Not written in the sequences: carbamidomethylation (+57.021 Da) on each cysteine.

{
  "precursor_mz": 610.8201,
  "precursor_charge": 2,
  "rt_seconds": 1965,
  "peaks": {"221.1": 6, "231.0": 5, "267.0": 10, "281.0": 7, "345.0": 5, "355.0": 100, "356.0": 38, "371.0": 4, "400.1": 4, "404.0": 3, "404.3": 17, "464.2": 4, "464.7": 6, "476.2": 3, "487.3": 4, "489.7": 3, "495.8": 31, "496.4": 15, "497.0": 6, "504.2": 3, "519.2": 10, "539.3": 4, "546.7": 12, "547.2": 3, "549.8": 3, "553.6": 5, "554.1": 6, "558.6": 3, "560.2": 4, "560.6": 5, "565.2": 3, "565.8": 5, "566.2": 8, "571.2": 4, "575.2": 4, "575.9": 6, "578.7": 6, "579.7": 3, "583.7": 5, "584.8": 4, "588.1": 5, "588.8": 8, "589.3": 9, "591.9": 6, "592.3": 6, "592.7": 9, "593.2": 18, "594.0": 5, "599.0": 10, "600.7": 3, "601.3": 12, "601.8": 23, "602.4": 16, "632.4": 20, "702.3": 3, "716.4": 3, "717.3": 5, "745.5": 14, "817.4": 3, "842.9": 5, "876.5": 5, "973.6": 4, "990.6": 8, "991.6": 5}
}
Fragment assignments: {"y8++": 495.8, "parent-H2O++": 601.8, "y5+": 632.4, "y3+": 404.3, "y6+": 745.5, "y4+": 519.2, "b5+": 589.3, "y8+": 990.6, "y7+": 876.5, "y8+ 13C": 991.6, "b5-H2O+": 571.2, "b7+": 817.4, "b4+": 476.2, "b6+": 702.3}
Potential peptides: {"TENMLLDKTR": 0.99}
Mods: none
Molecular formula: C50H89N15O18S
Source protein: Serine/threonine-protein kinase 52 (CBC2, Q9FGB1)
Organism: Arabidopsis thaliana
Observed mass: 1219.626 Da

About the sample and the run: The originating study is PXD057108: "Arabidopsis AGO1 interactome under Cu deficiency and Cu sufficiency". The material is from Arabidopsis thaliana. Proteolytic enzyme: trypsin. Instrument and fragmentation method: Orbitrap Fusion, CID. Fragment masses are of low resolution, good to about 0.5 m/z.